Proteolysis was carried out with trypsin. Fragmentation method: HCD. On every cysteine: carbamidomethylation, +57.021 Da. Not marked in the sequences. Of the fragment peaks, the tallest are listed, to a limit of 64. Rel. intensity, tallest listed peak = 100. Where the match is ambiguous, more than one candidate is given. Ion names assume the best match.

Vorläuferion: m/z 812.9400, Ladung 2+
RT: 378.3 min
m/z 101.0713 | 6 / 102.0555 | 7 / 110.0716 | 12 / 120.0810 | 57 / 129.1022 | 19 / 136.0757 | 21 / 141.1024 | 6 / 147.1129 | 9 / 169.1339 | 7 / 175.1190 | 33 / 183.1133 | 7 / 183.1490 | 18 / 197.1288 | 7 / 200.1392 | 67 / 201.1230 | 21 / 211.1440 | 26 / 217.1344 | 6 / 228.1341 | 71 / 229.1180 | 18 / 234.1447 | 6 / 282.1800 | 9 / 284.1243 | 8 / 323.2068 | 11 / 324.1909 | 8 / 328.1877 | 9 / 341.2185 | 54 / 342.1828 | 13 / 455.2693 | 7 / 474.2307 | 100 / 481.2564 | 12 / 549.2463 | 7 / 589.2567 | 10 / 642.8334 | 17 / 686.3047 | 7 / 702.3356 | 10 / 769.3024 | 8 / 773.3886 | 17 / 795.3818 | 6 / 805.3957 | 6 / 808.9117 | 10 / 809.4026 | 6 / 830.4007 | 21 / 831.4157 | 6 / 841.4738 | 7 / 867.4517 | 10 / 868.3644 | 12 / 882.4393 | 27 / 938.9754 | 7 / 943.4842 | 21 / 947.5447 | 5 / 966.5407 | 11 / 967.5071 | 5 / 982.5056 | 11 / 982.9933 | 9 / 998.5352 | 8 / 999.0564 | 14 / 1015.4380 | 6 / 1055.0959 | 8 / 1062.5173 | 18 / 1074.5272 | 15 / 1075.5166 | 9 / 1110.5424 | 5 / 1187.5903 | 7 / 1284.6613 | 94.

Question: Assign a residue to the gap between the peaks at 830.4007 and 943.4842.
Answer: The spacing of 113.0835 matches leucine or isoleucine (L/I), whose residue mass is 113.0841.

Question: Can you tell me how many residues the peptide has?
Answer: 14 residues in total.

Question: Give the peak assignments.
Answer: 175.12 = y1, 474.23 = y4, 589.26 = y5, 702.34 = y6, 830.40 = y7, 943.48 = y8, 1074.53 = y9, 1284.66 = y11, 642.83 = y11^2+, 228.13 = b2, 341.22 = b3, 323.21 = b3-H2O, 324.19 = b3-NH3, 200.14 = a2, 183.15 = internal LP-CO, 201.12 = internal ID-CO, 211.14 = internal LP, 229.12 = internal ID, 342.18 = internal PLM, 455.27 = internal LPLM, 101.07 = imm(Q)

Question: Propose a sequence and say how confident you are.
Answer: NLLPLMLQIDPSDR [high]

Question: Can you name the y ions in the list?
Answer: y1, y4, y5, y6, y7, y8, y9 and y11.

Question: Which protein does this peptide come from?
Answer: Serine/threonine kinase-like domain-containing protein STKLD1 (STKLD1, Q8NE28), residues 272 to 285.